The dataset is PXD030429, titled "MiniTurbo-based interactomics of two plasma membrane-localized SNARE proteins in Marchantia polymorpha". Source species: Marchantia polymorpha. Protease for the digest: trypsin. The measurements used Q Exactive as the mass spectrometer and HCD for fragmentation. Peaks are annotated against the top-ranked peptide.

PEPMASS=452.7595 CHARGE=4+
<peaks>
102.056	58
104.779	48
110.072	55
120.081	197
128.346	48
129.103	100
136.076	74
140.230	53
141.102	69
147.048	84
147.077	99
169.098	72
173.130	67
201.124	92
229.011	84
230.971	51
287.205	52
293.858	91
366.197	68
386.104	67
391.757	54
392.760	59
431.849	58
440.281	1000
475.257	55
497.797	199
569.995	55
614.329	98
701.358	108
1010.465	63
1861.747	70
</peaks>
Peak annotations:
440.28: y8 2+
497.80: y9 2+
701.36: b6
614.33: b5
201.12: internal SL
293.86: y8 3+
169.10: internal PA
141.10: internal PA-CO
173.13: internal SL-CO
102.06: imm E
391.76: y7 2+
Peptide call: TNRIESLDPALLRPGR
Certainty: good
PTMs: none
Formula: C77H134N26O24
Calculated monoisotopic mass: 1807.0064 Da
Mass error: +1.4 ppm
Explained intensity: 57%
Backbone bonds with an ion: 5 of 15
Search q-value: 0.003
Protein: AAA+ ATPase domain-containing protein (AXG93_1952s1040, A0A176WL91)
Protein positions: 335-350
Protein's organism: Marchantia polymorpha
Order taken from the database: T1-E5, A10-R16